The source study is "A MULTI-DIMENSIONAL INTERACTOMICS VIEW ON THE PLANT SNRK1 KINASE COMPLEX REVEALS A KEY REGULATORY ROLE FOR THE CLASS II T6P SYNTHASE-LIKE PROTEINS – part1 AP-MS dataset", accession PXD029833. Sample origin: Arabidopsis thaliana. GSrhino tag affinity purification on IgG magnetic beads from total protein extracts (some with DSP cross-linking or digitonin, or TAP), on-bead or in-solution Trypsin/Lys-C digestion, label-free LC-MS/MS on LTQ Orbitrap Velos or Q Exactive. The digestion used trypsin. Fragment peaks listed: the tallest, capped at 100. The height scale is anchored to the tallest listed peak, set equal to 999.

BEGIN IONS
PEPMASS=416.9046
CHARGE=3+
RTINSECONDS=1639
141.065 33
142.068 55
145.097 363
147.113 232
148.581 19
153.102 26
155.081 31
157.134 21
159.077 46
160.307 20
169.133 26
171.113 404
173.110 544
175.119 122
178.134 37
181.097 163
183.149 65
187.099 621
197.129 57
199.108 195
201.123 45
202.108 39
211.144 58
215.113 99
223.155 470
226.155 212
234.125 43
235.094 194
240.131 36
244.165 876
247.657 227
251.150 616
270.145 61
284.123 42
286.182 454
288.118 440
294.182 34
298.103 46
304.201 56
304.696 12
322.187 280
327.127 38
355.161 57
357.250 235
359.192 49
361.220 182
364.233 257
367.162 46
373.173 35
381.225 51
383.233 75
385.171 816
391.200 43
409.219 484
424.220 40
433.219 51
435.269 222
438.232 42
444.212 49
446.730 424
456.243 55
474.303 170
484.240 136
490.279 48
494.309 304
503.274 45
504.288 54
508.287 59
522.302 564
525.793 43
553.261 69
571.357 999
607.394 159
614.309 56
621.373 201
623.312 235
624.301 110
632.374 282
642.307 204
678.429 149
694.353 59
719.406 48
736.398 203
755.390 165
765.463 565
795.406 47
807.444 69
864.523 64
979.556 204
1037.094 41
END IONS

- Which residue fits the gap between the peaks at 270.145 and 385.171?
  The spacing comes out at 115.026. That corresponds to aspartate (D), residue mass 115.027.

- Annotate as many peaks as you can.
    147.11 y1
  171.11 a2
  181.10 b2-H2O
  199.11 b2
  226.16 y2-H2O
  244.17 y2
  247.66 y4 2+
  270.15 b3
  288.12 internal TAD
  304.20 y5 2+
  322.19 internal AIH
  357.25 y3
  364.23 internal IHI
  367.16 b4-H2O
  373.17 internal ADVS
  383.23 y7 2+
  385.17 b4
  409.22 internal SAIH
  435.27 internal AIHI
  446.73 b9 2+
  456.24 a5
  484.24 b5
  490.28 y9 2+
  494.31 y4
  503.27 b10 2+
  525.79 y10 2+
  553.26 b6-H2O
  607.39 y5
  624.30 b7-H2O
  642.31 b7
  678.43 y6
  755.39 b8
  765.46 y7
  864.52 y8
  979.56 y9

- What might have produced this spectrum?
  PTADVSAIHIPK
Chance of being right: 99%
Alternatives: none in contention